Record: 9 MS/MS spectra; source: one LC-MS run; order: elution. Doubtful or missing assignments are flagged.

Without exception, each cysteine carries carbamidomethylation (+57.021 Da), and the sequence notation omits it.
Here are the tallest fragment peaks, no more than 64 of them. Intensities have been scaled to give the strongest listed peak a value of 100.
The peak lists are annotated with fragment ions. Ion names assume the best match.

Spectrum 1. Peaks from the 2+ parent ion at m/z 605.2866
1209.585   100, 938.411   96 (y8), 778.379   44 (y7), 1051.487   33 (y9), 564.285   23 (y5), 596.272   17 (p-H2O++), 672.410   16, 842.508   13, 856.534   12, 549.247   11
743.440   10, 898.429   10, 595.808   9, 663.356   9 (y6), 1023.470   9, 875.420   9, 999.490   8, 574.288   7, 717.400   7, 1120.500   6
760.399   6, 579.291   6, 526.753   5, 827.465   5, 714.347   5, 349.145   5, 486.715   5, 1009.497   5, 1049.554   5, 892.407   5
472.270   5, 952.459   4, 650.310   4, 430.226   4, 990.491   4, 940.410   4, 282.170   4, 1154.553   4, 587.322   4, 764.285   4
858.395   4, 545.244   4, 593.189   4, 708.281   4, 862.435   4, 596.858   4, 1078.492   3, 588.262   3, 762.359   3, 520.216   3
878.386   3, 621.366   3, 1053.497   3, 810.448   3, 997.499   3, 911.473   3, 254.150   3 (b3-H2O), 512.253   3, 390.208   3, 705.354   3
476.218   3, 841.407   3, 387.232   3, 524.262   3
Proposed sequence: GTLCDVCGISK
ID confidence: fairly high

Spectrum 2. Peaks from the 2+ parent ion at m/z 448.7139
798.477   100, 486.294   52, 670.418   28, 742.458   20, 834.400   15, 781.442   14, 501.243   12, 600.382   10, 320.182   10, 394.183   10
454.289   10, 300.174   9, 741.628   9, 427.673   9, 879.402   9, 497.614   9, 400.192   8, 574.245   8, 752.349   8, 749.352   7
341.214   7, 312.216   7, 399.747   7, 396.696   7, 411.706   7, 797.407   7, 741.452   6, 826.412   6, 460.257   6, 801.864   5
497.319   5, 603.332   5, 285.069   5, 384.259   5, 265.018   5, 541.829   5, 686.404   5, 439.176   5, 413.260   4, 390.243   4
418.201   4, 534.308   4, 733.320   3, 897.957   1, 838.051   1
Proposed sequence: no reliable match

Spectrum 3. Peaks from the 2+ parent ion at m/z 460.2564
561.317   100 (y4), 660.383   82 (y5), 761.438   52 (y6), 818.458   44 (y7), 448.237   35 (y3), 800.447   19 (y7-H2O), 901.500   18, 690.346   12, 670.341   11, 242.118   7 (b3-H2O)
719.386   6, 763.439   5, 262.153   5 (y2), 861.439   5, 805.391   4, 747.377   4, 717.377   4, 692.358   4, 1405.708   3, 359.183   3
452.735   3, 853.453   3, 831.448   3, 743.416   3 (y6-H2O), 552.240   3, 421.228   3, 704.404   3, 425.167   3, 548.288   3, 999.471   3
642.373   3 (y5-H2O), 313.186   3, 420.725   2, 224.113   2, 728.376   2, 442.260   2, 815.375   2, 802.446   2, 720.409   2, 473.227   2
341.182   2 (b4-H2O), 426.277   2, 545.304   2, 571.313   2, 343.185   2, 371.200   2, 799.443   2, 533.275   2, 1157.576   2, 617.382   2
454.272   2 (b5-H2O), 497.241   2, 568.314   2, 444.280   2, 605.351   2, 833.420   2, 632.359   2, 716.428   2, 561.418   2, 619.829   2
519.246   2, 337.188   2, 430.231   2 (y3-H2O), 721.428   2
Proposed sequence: TGTVLWSR
ID confidence: high

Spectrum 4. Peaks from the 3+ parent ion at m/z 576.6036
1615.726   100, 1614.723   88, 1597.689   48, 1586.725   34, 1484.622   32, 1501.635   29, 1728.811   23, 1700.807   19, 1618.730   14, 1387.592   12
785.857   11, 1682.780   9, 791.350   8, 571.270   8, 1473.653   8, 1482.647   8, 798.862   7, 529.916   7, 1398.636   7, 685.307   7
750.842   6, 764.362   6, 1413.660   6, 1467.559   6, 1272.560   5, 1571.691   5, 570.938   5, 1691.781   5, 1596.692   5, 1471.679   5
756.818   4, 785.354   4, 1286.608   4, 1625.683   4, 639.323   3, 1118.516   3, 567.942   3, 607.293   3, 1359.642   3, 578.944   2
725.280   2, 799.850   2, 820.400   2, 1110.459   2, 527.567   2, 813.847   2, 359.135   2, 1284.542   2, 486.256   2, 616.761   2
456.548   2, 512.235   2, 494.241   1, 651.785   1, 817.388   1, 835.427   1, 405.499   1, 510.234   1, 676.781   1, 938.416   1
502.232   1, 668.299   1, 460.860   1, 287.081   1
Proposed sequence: unknown

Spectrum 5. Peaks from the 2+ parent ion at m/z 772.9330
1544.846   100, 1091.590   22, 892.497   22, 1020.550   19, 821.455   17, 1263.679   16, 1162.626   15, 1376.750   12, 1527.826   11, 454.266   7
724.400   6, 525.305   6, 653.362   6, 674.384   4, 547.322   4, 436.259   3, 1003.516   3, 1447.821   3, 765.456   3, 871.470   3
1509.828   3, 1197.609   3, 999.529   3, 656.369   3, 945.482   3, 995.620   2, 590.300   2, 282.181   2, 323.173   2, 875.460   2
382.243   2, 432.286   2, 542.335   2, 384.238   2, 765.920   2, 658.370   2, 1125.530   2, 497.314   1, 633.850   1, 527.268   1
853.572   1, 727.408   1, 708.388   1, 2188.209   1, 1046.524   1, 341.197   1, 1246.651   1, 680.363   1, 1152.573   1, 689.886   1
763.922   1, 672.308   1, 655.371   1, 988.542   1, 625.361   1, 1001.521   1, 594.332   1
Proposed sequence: unassigned

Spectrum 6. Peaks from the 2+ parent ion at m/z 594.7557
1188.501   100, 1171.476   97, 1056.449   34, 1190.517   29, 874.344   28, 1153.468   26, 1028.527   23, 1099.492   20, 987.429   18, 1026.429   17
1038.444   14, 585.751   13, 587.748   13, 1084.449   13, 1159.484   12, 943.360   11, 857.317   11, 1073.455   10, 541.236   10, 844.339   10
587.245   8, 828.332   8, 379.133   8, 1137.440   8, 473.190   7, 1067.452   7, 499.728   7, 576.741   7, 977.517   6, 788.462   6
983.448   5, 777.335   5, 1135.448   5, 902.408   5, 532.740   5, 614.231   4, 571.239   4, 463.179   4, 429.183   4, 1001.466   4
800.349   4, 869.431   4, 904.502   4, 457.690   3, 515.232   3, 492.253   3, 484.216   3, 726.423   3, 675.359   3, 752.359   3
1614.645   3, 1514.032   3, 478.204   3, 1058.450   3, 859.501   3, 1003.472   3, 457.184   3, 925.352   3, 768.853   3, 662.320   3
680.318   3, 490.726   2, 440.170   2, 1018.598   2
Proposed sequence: unassigned

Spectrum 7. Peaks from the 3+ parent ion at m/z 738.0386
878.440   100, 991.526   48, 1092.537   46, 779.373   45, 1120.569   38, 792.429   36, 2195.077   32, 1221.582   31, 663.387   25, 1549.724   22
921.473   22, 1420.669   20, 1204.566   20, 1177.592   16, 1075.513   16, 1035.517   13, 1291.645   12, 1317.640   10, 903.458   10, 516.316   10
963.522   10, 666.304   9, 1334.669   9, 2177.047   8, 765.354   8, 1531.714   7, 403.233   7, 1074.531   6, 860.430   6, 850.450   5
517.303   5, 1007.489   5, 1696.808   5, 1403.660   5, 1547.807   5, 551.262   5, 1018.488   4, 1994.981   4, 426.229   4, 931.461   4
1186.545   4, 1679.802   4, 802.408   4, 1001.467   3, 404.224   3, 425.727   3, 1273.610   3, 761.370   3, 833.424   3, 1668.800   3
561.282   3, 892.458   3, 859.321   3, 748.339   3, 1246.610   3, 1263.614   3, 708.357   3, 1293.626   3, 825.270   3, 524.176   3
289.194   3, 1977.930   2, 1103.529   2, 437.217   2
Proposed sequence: no reliable match
Several fragments fit a peptide of similar m/z: LGEHNIDVLEGNEQFINAAK/3 at m/z 737.70, with y4 403.233, b4 437.217, y5 516.316, y6 663.387, b7 779.373, b8 878.440, b9 991.526, b10 1120.569, b11 1177.592, b13 1420.669

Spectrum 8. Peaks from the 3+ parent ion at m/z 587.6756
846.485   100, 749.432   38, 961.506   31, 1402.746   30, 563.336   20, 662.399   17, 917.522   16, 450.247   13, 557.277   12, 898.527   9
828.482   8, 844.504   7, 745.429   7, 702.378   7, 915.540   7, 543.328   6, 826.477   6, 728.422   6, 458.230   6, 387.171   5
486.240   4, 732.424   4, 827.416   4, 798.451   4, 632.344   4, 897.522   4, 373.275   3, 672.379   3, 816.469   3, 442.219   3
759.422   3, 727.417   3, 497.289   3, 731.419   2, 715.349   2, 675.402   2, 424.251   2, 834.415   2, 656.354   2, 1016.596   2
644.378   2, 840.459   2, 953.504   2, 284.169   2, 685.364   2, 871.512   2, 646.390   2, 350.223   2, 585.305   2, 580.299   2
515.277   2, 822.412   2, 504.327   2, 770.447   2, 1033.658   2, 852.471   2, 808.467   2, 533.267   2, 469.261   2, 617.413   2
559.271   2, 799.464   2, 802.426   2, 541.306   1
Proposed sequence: no reliable match

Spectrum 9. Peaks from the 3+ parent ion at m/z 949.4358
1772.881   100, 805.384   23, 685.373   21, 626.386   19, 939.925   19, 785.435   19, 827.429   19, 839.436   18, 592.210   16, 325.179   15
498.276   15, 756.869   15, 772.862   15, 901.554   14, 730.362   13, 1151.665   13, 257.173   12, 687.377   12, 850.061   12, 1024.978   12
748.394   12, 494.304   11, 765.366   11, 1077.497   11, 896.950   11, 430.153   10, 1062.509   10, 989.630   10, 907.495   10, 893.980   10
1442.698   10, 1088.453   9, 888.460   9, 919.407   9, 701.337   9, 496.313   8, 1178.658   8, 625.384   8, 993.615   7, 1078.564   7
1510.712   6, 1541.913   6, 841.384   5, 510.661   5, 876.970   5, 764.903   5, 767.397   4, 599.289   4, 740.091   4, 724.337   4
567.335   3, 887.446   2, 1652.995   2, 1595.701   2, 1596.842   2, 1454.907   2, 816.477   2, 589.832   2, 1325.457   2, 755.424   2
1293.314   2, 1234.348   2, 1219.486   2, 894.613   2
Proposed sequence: unidentified

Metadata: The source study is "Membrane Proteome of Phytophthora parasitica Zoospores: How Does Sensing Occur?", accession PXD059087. The sample was sourced from Phytophthora nicotianae. Sample details: material: zoospore flagella membrane fraction; time: zoospore stage; medium: V8 liquid medium, then 2% water agar for 7 days, zoospores released in water; extract: membrane-enriched (Mem-PER), SDS-PAGE gel band in-gel tryptic digest. Digest: trypsin. MS instrument: timsTOF Pro.